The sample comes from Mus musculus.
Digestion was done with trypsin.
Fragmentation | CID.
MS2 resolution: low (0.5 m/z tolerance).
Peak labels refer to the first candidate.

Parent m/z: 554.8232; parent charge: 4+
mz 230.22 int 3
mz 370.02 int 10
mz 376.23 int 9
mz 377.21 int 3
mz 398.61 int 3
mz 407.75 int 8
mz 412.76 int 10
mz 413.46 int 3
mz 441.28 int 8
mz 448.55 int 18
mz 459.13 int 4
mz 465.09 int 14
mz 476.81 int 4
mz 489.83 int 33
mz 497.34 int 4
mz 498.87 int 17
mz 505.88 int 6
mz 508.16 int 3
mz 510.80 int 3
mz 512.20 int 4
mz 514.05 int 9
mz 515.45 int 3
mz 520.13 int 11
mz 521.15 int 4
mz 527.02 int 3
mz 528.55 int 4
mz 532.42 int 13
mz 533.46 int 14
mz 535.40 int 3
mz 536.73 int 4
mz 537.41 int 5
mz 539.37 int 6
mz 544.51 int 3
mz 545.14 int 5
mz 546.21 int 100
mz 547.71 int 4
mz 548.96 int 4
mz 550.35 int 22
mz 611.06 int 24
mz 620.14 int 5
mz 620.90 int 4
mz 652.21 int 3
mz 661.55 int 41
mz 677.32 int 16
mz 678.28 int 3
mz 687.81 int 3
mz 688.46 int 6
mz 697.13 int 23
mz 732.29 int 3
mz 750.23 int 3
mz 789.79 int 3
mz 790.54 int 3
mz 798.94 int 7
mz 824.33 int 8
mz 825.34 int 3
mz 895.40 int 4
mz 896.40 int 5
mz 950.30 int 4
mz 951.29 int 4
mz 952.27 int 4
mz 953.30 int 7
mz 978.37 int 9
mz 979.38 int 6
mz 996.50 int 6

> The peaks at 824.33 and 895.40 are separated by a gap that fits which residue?
A difference of 71.07 is observed; it matches alanine (A), residue mass 71.04.

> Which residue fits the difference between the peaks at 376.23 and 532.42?
The difference is 156.19, which corresponds to arginine (R), residue mass 156.10.

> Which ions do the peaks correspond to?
[(376.23, "y1"), (532.42, "y2"), (370.02, "y7³⁺"), (611.06, "y8²⁺"), (661.55, "y9²⁺"), (441.28, "y9³⁺"), (697.13, "y10²⁺"), (465.09, "y10³⁺"), (514.05, "y11³⁺"), (798.94, "y12²⁺"), (677.32, "b4"), (824.33, "b5"), (412.76, "b5²⁺"), (895.40, "b6"), (996.50, "b7"), (498.87, "b7²⁺"), (489.83, "b7-H2O²⁺"), (546.21, "b8-H2O²⁺"), (550.35, "parent-H2O⁴⁺"), (377.21, "y1 isotope"), (678.28, "b4 isotope"), (825.34, "b5 isotope")]

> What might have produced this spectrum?
(tmt)-QYVGFATLPNQVHRK(tmt) [firm, 99%]

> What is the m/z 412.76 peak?
At m/z 412.76: b5²⁺, corresponding to the first 5 residues (QYVGF), charge 2+.